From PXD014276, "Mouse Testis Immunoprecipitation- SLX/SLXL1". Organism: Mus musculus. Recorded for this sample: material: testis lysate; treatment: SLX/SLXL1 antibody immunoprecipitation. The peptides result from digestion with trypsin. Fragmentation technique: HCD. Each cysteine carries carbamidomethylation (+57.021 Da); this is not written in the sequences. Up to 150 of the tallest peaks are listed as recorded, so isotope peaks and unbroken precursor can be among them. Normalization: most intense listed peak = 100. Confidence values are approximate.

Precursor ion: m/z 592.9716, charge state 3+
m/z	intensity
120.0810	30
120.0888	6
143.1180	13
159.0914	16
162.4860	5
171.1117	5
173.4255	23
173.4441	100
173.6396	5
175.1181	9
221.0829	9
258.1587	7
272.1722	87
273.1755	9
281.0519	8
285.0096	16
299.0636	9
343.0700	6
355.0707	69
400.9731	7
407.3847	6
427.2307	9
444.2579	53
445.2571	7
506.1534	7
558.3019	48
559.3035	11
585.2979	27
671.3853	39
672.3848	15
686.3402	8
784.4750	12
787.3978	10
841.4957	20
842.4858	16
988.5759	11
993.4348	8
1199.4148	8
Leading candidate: AVTCDELFGIINPATR
Est. probability: 99%
Modified residues: only the fixed ones | Theoretical neutral mass: 1775.8876 Da | Precursor mass error: +3.0 ppm | Intensity explained: 41% | Cleavages seen: 8 of 15 | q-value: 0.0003 | Neutral mass: 1775.893 Da
Fragment matches: 120.0810 [immonium F] | 143.1180 [a2] | 171.1117 [b2] | 175.1181 [y1] | 258.1587 [y2-18] | 427.2307 [y4-17] | 444.2579 [y4] | 445.2571 [y4 isotope] | 506.1534 [int(TCDE)] | 558.3019 [y5] | 559.3035 [y5 isotope] | 671.3853 [y6] | 672.3848 [y6 isotope] | 784.4750 [y7] | 841.4957 [y8] | 988.5759 [y9] | 993.4348 [b9]